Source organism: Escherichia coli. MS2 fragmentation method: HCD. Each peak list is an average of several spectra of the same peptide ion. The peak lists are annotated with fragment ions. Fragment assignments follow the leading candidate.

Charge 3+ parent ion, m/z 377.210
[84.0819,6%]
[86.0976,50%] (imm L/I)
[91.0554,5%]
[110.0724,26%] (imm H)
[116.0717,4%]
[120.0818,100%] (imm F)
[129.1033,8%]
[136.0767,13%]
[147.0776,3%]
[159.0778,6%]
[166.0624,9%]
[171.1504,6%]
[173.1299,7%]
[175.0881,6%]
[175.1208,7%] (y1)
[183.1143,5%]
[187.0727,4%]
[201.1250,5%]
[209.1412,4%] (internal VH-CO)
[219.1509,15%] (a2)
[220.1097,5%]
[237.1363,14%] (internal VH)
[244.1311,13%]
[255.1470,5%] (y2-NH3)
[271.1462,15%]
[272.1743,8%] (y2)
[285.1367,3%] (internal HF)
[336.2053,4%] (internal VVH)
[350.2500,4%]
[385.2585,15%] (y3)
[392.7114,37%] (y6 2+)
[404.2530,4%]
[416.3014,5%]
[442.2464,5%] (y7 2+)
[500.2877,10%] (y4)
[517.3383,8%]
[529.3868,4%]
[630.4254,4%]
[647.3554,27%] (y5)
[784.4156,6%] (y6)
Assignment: FVVHFDIPR
Chance of being right: 99%
Monoisotopic mass: 1128.6080 Da
Intensity explained: 69%
Bond coverage: 7 of 8
From protein: ATP-dependent DNA helicase RecQ (recQ, P15043)
Species: Escherichia coli
Order not shown by the fragments: F1-V2